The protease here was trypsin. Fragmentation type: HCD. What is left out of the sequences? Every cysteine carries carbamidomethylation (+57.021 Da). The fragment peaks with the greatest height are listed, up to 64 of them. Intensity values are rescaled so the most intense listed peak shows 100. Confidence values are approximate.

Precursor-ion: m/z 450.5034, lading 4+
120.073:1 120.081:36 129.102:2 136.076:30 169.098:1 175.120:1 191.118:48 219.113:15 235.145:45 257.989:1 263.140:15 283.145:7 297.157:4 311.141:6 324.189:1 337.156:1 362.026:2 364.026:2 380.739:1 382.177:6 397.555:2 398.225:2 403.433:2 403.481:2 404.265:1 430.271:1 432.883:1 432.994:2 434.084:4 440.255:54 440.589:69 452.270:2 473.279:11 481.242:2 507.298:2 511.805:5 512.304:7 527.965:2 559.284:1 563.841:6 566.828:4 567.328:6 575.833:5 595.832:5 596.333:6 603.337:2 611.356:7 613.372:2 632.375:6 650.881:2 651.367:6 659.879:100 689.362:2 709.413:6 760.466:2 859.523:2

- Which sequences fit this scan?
  AFYVPAQYVKEVTRK
Est. probability: 99%

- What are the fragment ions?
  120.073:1 [?] 120.081:36 [immonium F] 129.102:2 [y1-H2O] 136.076:30 [immonium Y] 169.098:1 [internal-PA] 175.120:1 [?] 191.118:48 [a2] 219.113:15 [b2] 235.145:45 [internal-YV-CO] 257.989:1 [?] 263.140:15 [internal-YV] 283.145:7 [internal-FY-CO] 297.157:4 [internal-PAQ] 311.141:6 [internal-FY] 324.189:1 [?] 337.156:1 [?] 362.026:2 [?] 364.026:2 [?] 380.739:1 [y6^2] 382.177:6 [b3] 397.555:2 [?] 398.225:2 [?] 403.433:2 [?] 403.481:2 [?] 404.265:1 [y3] 430.271:1 [y7^2] 432.883:1 [?] 432.994:2 [?] 434.084:4 [?] 440.255:54 [y11^3] 440.589:69 [y11^3 isotope] 452.270:2 [?] 473.279:11 [y12^3] 481.242:2 [b4] 507.298:2 [?] 511.805:5 [y8^2] 512.304:7 [?] 527.965:2 [?] 559.284:1 [?] 563.841:6 [?] 566.828:4 [y9-H2O^2] 567.328:6 [y9-H2O^2 isotope] 575.833:5 [y9^2] 595.832:5 [?] 596.333:6 [?] 603.337:2 [?] 611.356:7 [y10^2] 613.372:2 [?] 632.375:6 [y5] 650.881:2 [?] 651.367:6 [y11-NH3^2] 659.879:100 [y11^2] 689.362:2 [b12-H2O^2] 709.413:6 [y12^2] 760.466:2 [y6] 859.523:2 [?]

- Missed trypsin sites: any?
  2, C-terminal to K10 and R14.

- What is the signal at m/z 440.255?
  It is y11^3 at m/z 440.255: the last 11 residues (PAQYVKEVTRK), charge 3+.

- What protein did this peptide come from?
  Rho GTPase-activating protein 12 (ARHGAP12, Q8IWW6), residues 61 to 75.

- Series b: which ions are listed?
  b2, b3 and b4.